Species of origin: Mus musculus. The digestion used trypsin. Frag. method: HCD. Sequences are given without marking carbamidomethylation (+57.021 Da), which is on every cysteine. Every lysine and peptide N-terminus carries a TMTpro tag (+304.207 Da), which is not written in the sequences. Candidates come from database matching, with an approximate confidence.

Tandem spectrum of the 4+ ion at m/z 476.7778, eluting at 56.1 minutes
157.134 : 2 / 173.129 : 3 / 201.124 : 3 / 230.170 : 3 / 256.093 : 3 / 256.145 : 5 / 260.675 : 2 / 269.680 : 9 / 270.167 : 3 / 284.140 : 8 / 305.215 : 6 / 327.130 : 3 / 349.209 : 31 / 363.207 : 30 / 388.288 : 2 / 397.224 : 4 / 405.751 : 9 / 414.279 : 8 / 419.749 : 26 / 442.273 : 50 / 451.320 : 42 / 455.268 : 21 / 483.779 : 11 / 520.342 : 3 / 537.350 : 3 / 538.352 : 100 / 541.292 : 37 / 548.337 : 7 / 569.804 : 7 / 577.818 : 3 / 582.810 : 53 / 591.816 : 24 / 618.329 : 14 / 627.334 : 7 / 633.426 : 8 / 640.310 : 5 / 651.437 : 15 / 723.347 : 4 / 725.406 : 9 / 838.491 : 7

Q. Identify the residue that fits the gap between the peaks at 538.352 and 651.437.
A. Taking the difference yields 113.085, in agreement with leucine or isoleucine (L/I), residue mass 113.084.

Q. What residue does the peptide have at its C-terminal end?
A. K (lysine).

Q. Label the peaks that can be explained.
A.
mz,ion
173.129,int. LS-CO
201.124,int. LS
256.145,int. PW-CO
260.675,y2-H2O^2
269.680,y2^2
270.167,b2^2
284.140,int. PW
305.215,intact tag
363.207,b3^2
397.224,int. PWI
414.279,a1
419.749,b4^2
442.273,b1
451.320,y1
455.268,b5^2
483.779,b6^2
520.342,y2-H2O
538.352,y2
541.292,b7^2
582.810,b8-H2O^2
591.816,b8^2
618.329,b9-H2O^2
627.334,b9^2
633.426,y3-H2O
640.310,int. PWIAGD
651.437,y3
725.406,b3
838.491,b4

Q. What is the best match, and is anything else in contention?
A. HPWIAGDTALSK - 99%

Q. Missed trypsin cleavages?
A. No.

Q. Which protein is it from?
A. Calcium/calmodulin-dependent protein kinase type 1D (Camk1d, Q8BW96), residues 276 to 287.